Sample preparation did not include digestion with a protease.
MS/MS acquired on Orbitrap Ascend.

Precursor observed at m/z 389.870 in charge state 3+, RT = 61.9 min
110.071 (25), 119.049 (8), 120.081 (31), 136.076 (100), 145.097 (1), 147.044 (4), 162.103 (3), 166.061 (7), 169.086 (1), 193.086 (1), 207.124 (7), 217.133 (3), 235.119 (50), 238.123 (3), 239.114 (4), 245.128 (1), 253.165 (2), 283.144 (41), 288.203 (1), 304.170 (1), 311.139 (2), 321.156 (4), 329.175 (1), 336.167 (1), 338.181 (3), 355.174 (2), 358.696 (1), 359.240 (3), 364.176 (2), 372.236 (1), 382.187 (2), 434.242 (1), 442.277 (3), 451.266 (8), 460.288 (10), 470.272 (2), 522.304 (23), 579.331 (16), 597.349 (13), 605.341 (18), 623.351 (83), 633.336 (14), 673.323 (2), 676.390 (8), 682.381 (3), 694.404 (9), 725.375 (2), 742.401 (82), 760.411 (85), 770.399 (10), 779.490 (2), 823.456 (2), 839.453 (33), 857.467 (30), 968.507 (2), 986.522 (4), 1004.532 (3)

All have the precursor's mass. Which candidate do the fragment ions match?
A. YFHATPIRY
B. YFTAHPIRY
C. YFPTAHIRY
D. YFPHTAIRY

Answer: D

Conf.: confident
Annotated peaks: y2 +RY 338.181; y3 +I 451.266; y4 +A 522.304; y5 +T 623.351; y6 +H 760.411; y7 +P 857.467; y8 +F 1004.532; b2 +YF 311.139; b8 986.522; y2-NH3 321.156; y3-NH3 434.242; y5-H2O 605.341; y6-H2O 742.401; y7-H2O 839.453; b8-H2O 968.507; a2 283.144; internal PH-CO 207.124; internal FP-CO 217.133; internal PH 235.119; internal HT 239.114; internal FP 245.128; internal PHT 336.167; internal FPH 382.187; internal TAIR 442.277; internal PHTAIR 676.390; immonium H 110.071; immonium F 120.081; immonium Y 136.076